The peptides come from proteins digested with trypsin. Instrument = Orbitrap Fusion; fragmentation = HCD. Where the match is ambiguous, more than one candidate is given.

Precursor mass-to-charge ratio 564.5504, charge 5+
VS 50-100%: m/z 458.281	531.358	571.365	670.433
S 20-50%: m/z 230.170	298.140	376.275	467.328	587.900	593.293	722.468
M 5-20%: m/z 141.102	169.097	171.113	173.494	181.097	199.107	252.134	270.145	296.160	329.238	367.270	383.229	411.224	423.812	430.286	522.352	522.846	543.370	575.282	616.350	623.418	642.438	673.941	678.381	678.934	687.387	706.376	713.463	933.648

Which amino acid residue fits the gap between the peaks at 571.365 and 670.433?
Measured gap 99.068 versus residue mass 99.068: a match to valine (V).

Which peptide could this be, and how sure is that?
(tmt)-VELVPPTPAEIPTAIQSLK(tmt)K(tmt) (confidence 99%)

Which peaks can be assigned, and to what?
376.275 = y1, 367.270 = y2^2+, 423.812 = y3^2+, 933.648 = y4, 467.328 = y4^2+, 531.358 = y5^2+, 587.900 = y6^2+, 623.418 = y7^2+, 673.941 = y8^2+, 722.468 = y9^2+, 329.238 = b1, 458.281 = b2, 571.365 = b3, 670.433 = b4, 522.352 = y5-H2O^2+, 522.846 = y5-NH3^2+, 713.463 = y9-H2O^2+, 430.286 = a2, 543.370 = a3, 642.438 = a4, 141.102 = internal PA-CO, 169.097 = internal PA, 171.113 = internal PT-CO, 181.097 = internal PT-H2O, 199.107 = internal PT, 252.134 = internal TPA-H2O, 270.145 = internal TPA, 296.160 = internal PPT, 298.140 = internal PAE, 383.229 = internal IPTA, 411.224 = internal PAEI, 593.293 = internal PPTPAE, 230.170 = whole tag

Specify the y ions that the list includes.
y1, y2, y3, y4, y5, y6, y7, y8 and y9.